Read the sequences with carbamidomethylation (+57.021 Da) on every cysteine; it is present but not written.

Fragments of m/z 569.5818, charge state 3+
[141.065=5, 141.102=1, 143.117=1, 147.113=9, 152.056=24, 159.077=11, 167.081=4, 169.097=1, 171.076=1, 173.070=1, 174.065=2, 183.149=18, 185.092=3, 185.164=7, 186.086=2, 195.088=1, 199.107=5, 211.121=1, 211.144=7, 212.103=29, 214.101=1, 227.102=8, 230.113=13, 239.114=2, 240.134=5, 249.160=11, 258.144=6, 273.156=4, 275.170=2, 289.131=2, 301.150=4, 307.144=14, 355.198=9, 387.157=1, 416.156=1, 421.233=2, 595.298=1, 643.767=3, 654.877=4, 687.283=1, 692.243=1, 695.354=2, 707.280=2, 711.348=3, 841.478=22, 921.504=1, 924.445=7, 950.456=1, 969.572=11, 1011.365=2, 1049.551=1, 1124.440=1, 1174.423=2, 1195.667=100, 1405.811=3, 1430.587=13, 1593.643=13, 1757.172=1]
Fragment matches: 147.113 y1, 307.144 y2, 711.348 y5, 643.767 y9^2, 687.283 y10^2, 1430.587 y11, 1593.643 y12, 289.131 y2-18, 707.280 y11-17^2, 249.160 a2
Match: IYGSCDHYYQICK, 99%
Mods: only the fixed ones
Bond coverage: 7 of 12
Source protein: NADAR domain-containing protein (CELE_F40F8.11, Q0G828)
Taxon: Caenorhabditis elegans
Neutral mass: 1705.724 Da
Order not fixed by the main ion series: C5-Y8, Y9-I11

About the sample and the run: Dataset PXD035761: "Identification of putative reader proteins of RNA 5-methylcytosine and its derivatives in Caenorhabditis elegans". Sample organism: Caenorhabditis elegans. The sample: material: whole worm lysate, RNA bait pulldown; time: gravid adult; medium: NGM plates with E. coli HB101. Digestion protease: trypsin. Measurements were performed with Q Exactive as the instrument. Processing: isotope clusters collapsed and converted to charge 1; other peaks left as measured.